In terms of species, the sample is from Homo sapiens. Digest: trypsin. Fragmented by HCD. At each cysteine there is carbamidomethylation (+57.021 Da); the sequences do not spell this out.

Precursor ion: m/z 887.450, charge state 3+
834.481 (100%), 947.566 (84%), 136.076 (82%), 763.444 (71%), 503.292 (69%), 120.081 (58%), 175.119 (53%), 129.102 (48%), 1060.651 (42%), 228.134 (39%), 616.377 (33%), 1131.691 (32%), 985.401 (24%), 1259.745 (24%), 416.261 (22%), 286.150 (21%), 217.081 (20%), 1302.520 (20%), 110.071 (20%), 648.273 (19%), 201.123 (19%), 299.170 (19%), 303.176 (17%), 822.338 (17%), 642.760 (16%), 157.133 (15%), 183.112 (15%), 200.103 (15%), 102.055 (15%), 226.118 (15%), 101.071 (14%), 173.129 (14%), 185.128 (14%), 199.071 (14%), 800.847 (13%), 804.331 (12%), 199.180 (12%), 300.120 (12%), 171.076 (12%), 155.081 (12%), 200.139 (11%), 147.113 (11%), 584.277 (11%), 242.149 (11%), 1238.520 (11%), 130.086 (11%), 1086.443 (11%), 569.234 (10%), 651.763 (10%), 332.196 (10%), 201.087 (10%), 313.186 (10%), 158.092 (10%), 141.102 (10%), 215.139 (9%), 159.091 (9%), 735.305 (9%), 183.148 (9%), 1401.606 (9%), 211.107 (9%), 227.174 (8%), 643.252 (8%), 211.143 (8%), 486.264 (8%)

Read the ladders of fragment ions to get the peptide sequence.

The precursor ion at m/z 887.450 carries charge 3+, so its neutral mass is 2659.328 Da.

With water plus a proton (19.018) as the starting point, the y ladder from the C-terminus reads:
y1 175.119: +156.101 = R
y2 303.176: +128.057 = Q
y3 416.261: +113.085 = L/I
y4 503.292: +87.031 = S
y5 616.377: +113.085 = L/I
y6 763.444: +147.067 = F
y7 834.481: +71.037 = A
y8 947.566: +113.085 = L/I
y9 1060.651: +113.085 = L/I
y10 1131.691: +71.040 = A
y11 1259.745: +128.054 = Q
Delta mass, final y ion to intact peptide (MH+): 1400.59 = unidentified residues

Starting from a proton (1.007), the b series reads from the N-terminus:
b(n) 648.273: +647.266 = unidentified residues
b(n) 735.305: +87.032 = S
b(n) 822.338: +87.033 = S
b(n) 985.401: +163.063 = Y
b(n) 1086.443: +101.042 = T
b(n) 1302.520: +216.077 = a gap that fits D + T, or E + S (order open)

From b 1302.520, y 1259.745 and the neutral mass: 99.08 = V

Partial sequence: [647.266]SSYT[216.077]VQALLAFLSLQR. Mass does not tell L from I, so L stands for either.

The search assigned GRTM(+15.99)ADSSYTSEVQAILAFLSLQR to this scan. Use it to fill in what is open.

GRTM(+15.99)AD weighs 647.270, for the gap of 647.266.
SE weighs 216.075, for the gap of 216.077.
Total: 2659.328 Da calculated, 2659.328 Da from the precursor.

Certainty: high
Fragment assignments: 101.071 -> immonium Q, 102.055 -> immonium E, 120.081 -> immonium F, 136.076 -> immonium Y, 157.133 -> internal AI-CO, 158.092 -> b3++, 173.129 -> internal LS-CO, 175.119 -> y1, 183.112 -> internal LS-H2O, 185.128 -> internal AI, 199.071 -> internal SE-H2O, 199.180 -> internal IL-CO, 200.103 -> internal QA, 200.139 -> internal VQ-CO, 201.123 -> internal LS, 217.081 -> internal SE, 227.174 -> internal IL, 228.134 -> internal VQ, 242.149 -> internal LQ, 286.150 -> y2-NH3, 299.170 -> internal VQA, 303.176 -> y2, 313.186 -> internal QAI, 332.196 -> internal LAF, 416.261 -> y3, 486.264 -> y4-NH3, 503.292 -> y4, 584.277 -> b6-CH4SO, 616.377 -> y5, 642.760 -> b12-H2O++, 643.252 -> b12-NH3++, 648.273 -> b6, 651.763 -> b12++, 735.305 -> b7, 763.444 -> y6, 800.847 -> b15++, 804.331 -> b8-H2O, 822.338 -> b8, 834.481 -> y7, 947.566 -> y8, 985.401 -> b9, 1060.651 -> y9, 1086.443 -> b10, 1131.691 -> y10, 1238.520 -> b12-CH4SO, 1259.745 -> y11, 1302.520 -> b12